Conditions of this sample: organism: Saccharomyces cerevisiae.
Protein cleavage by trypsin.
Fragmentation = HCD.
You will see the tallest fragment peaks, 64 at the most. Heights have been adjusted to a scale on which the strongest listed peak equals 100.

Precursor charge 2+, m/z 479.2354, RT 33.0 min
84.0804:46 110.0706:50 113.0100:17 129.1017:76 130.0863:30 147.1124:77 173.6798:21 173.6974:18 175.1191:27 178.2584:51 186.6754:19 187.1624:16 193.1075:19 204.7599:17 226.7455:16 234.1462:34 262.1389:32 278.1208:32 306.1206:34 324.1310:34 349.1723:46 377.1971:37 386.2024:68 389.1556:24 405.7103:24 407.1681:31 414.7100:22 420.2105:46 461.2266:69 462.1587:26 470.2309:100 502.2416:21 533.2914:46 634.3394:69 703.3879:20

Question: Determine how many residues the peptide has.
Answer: Its length is 9 residues.

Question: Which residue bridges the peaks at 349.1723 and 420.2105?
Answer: It works out to 71.0382, which fits alanine (A) (residue mass 71.0371).

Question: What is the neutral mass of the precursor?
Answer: 956.456 Da, the result of (m/z minus 1.00728) times 2.

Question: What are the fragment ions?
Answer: imm K-NH3 at 84.0804, imm H at 110.0706, y1-H2O+ at 129.1017, y1-NH3+ at 130.0863, y1+ at 147.1124, y2+ at 262.1389, b3-H2O+ at 306.1206, b3+ at 324.1310, y3+ at 349.1723, y7-H2O++ at 377.1971, y7++ at 386.2024, y8-H2O++ at 405.7103, b4-H2O+ at 407.1681, y8++ at 414.7100, y4+ at 420.2105, precursor-H2O++ at 470.2309, y5+ at 533.2914, y6+ at 634.3394

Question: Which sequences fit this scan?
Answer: EGHTLASDK
Probability correct: 0.99
Other contenders: none close

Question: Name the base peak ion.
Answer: m/z 470.2309 represents precursor-H2O++, namely the whole peptide after loss of water.

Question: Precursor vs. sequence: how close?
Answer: Since the calculated m/z is 479.2354, the error works out to -0.1 ppm.

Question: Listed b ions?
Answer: b3.

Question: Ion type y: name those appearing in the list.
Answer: y1, y2, y3, y4, y5, y6, y7 and y8.